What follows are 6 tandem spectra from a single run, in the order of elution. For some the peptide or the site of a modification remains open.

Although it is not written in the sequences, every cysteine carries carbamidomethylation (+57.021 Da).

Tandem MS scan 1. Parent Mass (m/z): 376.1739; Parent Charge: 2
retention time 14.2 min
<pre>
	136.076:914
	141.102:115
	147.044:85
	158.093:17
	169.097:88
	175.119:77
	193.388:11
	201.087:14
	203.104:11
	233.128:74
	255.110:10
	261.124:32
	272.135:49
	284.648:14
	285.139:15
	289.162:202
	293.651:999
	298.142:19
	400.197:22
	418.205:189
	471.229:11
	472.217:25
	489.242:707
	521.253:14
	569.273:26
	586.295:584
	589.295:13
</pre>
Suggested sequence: ETAAGM(ox)R
Reliability: good, 90%
Species: Dicentrarchus labrax
Fragment matches: 175.119 = y1; 521.253 = y5; 261.124 = y5²⁺; 158.093 = y1-NH3; 203.104 = a2

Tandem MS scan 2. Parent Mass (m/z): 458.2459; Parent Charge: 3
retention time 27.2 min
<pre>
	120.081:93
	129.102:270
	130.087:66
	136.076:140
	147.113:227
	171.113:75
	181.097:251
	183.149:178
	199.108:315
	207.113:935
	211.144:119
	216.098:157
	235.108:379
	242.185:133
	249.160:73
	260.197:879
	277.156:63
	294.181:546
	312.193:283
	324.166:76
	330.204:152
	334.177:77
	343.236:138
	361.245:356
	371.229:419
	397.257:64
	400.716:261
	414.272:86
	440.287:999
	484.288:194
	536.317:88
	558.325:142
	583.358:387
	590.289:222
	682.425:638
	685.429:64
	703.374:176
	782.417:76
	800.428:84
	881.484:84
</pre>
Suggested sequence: SQLYVSHPLSNK
Reliability: good, 90%
Species: Dicentrarchus labrax
Fragment matches: 147.113 = y1; 558.325 = y5; 782.417 = y7; 881.484 = y8; 216.098 = b2; 129.102 = y1-H2O; 130.087 = y1-NH3; 136.076 = Y immonium
Likely interfering peptide: SFVVSHLK/2 at m/z 458.77, with 235.108 = b2; 260.197 = y2; 334.177 = b3; 397.257 = y3; 484.288 = y4; 583.358 = y5; 682.425 = y6

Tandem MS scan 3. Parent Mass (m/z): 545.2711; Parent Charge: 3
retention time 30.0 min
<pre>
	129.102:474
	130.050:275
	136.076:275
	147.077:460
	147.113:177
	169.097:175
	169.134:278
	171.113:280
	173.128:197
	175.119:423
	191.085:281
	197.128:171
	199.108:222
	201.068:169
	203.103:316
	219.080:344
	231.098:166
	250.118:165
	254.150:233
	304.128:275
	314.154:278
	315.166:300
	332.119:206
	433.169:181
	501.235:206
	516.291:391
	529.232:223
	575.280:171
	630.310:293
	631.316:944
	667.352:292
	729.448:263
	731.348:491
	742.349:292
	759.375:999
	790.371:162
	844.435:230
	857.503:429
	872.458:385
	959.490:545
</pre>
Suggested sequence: TPVNYSQLTQM(ox)HAK
Reliability: good, 90%
Species: Dicentrarchus labrax
Fragment matches: 147.113 = y1; 630.310 = y5; 731.348 = y6; 844.435 = y7; 199.108 = b2; 575.280 = b5; 790.371 = b7; 129.102 = y1-H2O; 667.352 = y6-CH4SO; 171.113 = a2; 136.076 = Y immonium

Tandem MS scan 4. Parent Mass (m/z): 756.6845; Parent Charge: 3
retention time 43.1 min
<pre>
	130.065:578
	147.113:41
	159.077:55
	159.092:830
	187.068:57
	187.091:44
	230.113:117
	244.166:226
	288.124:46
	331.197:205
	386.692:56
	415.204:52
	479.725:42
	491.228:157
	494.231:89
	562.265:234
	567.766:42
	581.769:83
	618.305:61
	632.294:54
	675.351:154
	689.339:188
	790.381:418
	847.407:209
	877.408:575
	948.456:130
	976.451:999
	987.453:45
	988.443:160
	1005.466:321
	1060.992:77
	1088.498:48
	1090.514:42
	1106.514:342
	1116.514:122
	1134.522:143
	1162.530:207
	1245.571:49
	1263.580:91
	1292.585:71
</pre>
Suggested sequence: RLTCSATGEWTQSDLACSPK
Reliability: firm, 99%
Species: Dicentrarchus labrax
Fragment matches: 147.113 = y1; 244.166 = y2; 331.197 = y3; 491.228 = y4; 562.265 = y5; 675.351 = y6; 877.408 = y8; 1005.466 = y9; 1106.514 = y10; 1292.585 = y11; 618.305 = b5; 689.339 = b6; 790.381 = b7; 847.407 = b8; 976.451 = b9; 1162.530 = b10; 581.769 = b10²⁺; 1263.580 = b11; 632.294 = b11²⁺; 987.453 = y9-H2O; 988.443 = y9-NH3; 494.231 = y9-H2O²⁺; 1088.498 = y10-H2O; 386.692 = b7-H2O²⁺; 415.204 = b8-H2O²⁺; 479.725 = b9-H2O²⁺; 1245.571 = b11-H2O; 948.456 = a9; 1134.522 = precursor²⁺; 159.077 = internal SA; 230.113 = internal TQ; 159.092 = W immonium

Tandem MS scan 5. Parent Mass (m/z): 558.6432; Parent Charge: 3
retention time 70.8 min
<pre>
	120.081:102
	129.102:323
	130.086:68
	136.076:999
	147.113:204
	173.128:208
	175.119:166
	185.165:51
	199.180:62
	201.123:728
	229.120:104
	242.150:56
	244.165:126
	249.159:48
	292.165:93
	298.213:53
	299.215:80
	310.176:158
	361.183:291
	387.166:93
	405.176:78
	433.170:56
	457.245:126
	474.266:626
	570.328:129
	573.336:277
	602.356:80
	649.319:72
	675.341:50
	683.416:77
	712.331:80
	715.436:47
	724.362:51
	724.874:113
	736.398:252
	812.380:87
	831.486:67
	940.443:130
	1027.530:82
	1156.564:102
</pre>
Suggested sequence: TVVSPMEVTNGVITVK
Reliability: tentative, 60%
Fragment matches: 147.113 = y1; 831.486 = y8; 201.123 = b2; 129.102 = y1-H2O; 130.086 = y1-NH3; 173.128 = a2

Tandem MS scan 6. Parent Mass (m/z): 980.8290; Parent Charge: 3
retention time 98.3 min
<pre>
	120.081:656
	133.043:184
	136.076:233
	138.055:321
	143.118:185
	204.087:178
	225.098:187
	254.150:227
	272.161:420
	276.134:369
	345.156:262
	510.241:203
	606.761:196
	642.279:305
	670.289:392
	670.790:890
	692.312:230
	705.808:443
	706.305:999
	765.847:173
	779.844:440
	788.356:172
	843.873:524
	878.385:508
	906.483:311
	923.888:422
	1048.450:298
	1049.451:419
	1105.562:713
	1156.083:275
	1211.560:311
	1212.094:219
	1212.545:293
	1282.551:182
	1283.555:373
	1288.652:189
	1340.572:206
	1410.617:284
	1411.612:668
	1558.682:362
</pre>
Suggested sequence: GITMVQTPSTLGEQFAEMISLTQSKDK
Reliability: tentative, 60%
Fragment matches: 906.483 = y8; 1105.562 = y20²⁺; 1156.083 = y21²⁺; 272.161 = b3; 254.150 = b3-H2O; 143.118 = a2; 120.081 = F immonium

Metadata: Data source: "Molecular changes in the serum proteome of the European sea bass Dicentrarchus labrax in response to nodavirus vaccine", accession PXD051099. The sample was sourced from Dicentrarchus labrax. Sample conditions: material: blood serum. Cleavage enzyme: trypsin. Spectra were acquired on Orbitrap Exploris 480.